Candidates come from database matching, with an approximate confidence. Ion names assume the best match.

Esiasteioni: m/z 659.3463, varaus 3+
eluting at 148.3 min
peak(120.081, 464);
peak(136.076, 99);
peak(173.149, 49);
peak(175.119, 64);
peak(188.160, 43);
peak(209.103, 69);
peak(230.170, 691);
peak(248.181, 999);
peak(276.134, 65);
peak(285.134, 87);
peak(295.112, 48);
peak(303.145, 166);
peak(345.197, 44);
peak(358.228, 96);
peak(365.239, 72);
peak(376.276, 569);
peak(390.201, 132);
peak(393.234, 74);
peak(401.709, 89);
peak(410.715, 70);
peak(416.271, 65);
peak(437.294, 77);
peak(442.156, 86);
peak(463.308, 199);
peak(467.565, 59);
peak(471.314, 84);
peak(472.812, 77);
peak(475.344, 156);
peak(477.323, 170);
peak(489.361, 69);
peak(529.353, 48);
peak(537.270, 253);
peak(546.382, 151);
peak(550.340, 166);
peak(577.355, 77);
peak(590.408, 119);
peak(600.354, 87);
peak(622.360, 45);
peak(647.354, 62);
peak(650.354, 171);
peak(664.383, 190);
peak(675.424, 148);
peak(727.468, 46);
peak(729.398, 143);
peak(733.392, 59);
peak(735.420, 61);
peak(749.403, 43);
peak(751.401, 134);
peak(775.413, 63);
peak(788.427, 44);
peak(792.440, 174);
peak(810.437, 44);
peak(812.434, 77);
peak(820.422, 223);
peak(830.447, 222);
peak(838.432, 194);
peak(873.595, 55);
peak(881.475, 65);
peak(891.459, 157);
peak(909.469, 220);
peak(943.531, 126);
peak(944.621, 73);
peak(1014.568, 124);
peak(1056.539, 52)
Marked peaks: y1 376.276 | y2 463.308 | y3 550.340 | y4 664.383 | y5 735.420 | y6 792.440 | b1 390.201 | b2 537.270 | b3 650.354 | b4 751.401 | b5 838.432 | b6 909.469 | b7 1056.539 | y4-NH3 647.354 | y6-NH3 775.413 | b4-H2O 733.392 | b5-H2O 820.422 | b6-H2O 891.459 | a3 622.360 | a5 810.437 | a6 881.475 | int FQ 276.134 | Imm-F 120.081 | tag ion 230.170
First choice: (tmt)-C(cam)FLTSAFQGANSSK(tmt) (0.99)
Mods: a TMT 6/10/11-plex tag on the N-terminus, carbamidomethylation on C1 and a TMT 6/10/11-plex tag on K14 | Elemental formula: C81[13C]8H140N20[15N]2O26S | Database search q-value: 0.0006 | Source protein: Rho GTPase-activating protein 25 (ARHGAP25, P42331) | Species: Homo sapiens

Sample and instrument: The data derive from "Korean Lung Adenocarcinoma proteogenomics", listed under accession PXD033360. The biological material was derived from Homo sapiens. Cryo-pulverized tissue lysed in 8 M urea, reduced, alkylated, LysC/trypsin digested, TMT 10-plex labelled, high-pH reversed-phase fractionated (24 fractions), nanoLC C18 50 cm, 180 min gradient, Q Exactive DDA HCD. Experimental condition: material: lung tissue; clinical group: never-smoker lung adenocarcinoma without EGFR or ALK alteration; extract: tryptic peptides, high-pH reversed-phase fraction, global proteome; fraction: 3. Protein cleavage by trypsin. Precursors were fragmented using HCD; instrument: Q Exactive.